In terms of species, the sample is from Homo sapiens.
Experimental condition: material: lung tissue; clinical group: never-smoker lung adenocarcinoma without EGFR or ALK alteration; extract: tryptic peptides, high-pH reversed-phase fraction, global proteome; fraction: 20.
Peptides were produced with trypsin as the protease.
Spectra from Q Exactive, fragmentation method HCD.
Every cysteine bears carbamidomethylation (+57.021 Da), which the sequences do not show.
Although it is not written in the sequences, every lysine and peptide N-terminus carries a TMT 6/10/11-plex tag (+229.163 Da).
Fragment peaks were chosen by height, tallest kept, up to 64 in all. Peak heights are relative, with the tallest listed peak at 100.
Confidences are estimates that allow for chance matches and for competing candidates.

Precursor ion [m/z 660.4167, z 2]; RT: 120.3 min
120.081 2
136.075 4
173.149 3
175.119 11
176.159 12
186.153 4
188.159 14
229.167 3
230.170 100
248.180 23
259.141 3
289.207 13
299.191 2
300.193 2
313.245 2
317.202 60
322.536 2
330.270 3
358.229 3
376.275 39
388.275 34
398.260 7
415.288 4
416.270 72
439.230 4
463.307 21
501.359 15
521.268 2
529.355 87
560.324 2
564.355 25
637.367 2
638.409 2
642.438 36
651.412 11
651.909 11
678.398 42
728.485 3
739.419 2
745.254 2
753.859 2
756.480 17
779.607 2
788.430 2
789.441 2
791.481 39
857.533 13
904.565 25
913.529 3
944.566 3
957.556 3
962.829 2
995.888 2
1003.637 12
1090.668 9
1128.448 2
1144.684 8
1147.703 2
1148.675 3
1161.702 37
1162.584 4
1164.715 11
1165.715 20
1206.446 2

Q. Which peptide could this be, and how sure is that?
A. SVIINTSK (confidence 99%)

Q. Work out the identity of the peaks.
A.
230.170 → cleaved tag
289.207 → a1
317.202 → b1
376.275 → y1
388.275 → a2
398.260 → b2-H2O
416.270 → b2
463.307 → y2
501.359 → a3
529.355 → b3
564.355 → y3
642.438 → b4
651.412 → p-H2O++
651.909 → p-NH3++
678.398 → y4
728.485 → a5
756.480 → b5
791.481 → y5
857.533 → b6
904.565 → y6
944.566 → b7
1003.637 → y7

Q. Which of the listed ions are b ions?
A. b1, b2, b3, b4, b5, b6 and b7.

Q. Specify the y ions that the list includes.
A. y1, y2, y3, y4, y5, y6 and y7.